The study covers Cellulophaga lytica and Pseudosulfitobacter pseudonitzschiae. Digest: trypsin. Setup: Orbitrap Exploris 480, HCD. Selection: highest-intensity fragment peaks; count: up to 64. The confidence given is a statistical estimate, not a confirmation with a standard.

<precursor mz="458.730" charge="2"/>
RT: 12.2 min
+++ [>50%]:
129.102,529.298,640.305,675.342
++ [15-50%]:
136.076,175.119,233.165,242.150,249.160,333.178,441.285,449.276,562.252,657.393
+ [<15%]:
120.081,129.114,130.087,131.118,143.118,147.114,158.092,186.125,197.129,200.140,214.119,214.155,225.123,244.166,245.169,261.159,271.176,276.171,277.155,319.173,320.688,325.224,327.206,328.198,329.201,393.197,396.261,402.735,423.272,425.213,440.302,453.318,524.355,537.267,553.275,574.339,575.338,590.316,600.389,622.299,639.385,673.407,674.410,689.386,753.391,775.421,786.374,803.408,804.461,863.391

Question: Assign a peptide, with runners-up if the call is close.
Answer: YISQSYR [confident]

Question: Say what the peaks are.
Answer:
* 175.119 = y1
* 425.213 = y3
* 553.275 = y4
* 640.305 = y5
* 753.391 = y6
* 277.155 = b2
* 158.092 = y1-17
* 622.299 = y5-18
* 562.252 = b5-17
* 249.160 = a2
* 129.114 = Imm-R
* 136.076 = Imm-Y
Another precursor seems to contribute: IFKPVKAD, charge 2, m/z 459.28; its peaks: b2 261.159, y3 333.178, y5 529.298, y6 657.393, y7 804.461